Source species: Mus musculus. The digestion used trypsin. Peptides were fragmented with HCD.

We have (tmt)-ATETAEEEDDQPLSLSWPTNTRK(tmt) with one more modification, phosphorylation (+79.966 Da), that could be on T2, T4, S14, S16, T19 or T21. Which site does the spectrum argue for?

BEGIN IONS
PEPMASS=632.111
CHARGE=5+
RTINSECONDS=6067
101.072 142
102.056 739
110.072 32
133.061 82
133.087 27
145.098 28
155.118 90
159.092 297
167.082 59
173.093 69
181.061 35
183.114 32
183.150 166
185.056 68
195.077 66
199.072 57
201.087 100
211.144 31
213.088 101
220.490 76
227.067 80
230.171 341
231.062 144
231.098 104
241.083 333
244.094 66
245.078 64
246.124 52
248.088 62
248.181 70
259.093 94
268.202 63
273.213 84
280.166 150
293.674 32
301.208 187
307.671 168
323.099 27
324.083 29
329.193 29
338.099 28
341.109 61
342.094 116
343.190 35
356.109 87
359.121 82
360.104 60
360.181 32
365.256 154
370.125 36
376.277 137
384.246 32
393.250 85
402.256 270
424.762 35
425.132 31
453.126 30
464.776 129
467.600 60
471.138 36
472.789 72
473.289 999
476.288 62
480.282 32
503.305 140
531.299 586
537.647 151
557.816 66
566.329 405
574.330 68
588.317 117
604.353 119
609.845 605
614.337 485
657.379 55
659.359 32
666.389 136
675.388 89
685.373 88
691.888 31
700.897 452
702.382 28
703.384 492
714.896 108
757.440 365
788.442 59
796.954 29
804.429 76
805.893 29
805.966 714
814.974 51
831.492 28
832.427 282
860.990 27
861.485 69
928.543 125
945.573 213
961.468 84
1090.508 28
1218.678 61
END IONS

On the basis of y8²⁺ at 609.845, y9²⁺ at 666.389 and y8 at 1218.678, the site that fits is S14, not S16. The signal assigned to y6²⁺ at 473.289, y7²⁺ at 566.329 and y8²⁺ at 609.845 is compatible with S14 and not with T19. The observation of y6²⁺ at 473.289, y7²⁺ at 566.329 and y8²⁺ at 609.845 is consistent with S14 and inconsistent with T21. Site assignment: S14 ((tmt)-ATETAEEEDDQPLS(ph)LSWPTNTRK(tmt)).

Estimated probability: 0.99
Annotated peaks: 101.072 immonium Q; 102.056 immonium E; 145.098 internal TA-CO; 159.092 immonium W; 173.093 internal TA; 183.150 internal PL-CO; 201.087 internal AE; 211.144 internal PL; 213.088 internal TE-H2O; 227.067 internal ED-H2O; 230.171 intact tag; 231.062 internal DD; 231.098 internal TE; 241.083 internal EE-H2O; 244.094 internal DQ; 245.078 internal ED; 259.093 internal EE; 273.213 a1; 301.208 b1; 342.094 internal EDD-H2O; 359.121 internal DDQ; 360.104 internal EDD; 376.277 y1; 384.246 b2-H2O; 402.256 b2; 424.762 y5²⁺; 464.776 y6-NH3²⁺; 473.289 y6²⁺; 503.305 a3; 531.299 b3; 557.816 y7-NH3²⁺; 566.329 y7²⁺; 609.845 y8²⁺; 614.337 b4-H2O; 657.379 y9-H2O²⁺; 666.389 y9²⁺; 675.388 a5; 685.373 b5-H2O; 700.897 y10-H3PO4²⁺; 703.384 b5; 757.440 y11-H3PO4²⁺; 804.429 a6; 805.966 y12-H3PO4²⁺; 831.492 y5-NH3; 832.427 b6; 928.543 y6-NH3; 945.573 y6; 961.468 b7; 1090.508 b8; 1218.678 y8